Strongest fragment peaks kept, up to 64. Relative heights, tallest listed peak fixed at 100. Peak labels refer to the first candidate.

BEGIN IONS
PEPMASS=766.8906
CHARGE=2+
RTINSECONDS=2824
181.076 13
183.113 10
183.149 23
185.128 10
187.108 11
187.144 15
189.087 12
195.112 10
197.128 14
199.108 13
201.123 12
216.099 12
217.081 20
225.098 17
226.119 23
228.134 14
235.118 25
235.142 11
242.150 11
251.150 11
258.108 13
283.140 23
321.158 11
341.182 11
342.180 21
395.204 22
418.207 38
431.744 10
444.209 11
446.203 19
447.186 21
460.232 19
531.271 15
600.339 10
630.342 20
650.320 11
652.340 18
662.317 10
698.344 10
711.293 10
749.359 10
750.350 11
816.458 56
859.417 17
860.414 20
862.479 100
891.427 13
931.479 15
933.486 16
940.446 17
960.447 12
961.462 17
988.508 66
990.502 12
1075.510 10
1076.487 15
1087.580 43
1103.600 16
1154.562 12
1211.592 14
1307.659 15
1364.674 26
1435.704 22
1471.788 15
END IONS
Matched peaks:
mz,ion
816.458,y7
931.479,y8 +D
988.508,y9 +G
1087.580,y10 +V
1307.659,y12 +GY
1364.674,y13 +G
1435.704,y14 +A
226.119,b3 +PAG
283.140,b4 +G
446.203,b5 +Y
1211.592,b13-H2O
418.207,a5
Rank 1: PAGGYVGDSALQLER
Assignment confidence: near certain
Elemental formula: C66H105N19O23 | Calculated monoisotopic mass: 1531.7631 Da | Precursor mass error: +2.3 ppm | Source protein: Tubulin beta-6 chain (TUBB6, Q9BUF5) | Species: Homo sapiens | Cleavage: one end was not made by the enzyme | Residues the ladder does not order: S9-R15

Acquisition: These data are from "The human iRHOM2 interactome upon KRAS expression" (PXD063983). Sample species: Homo sapiens. The protein sample was treated with trypsin for digestion. The peptide ions were fragmented by HCD; the mass spectrometer was Q Exactive.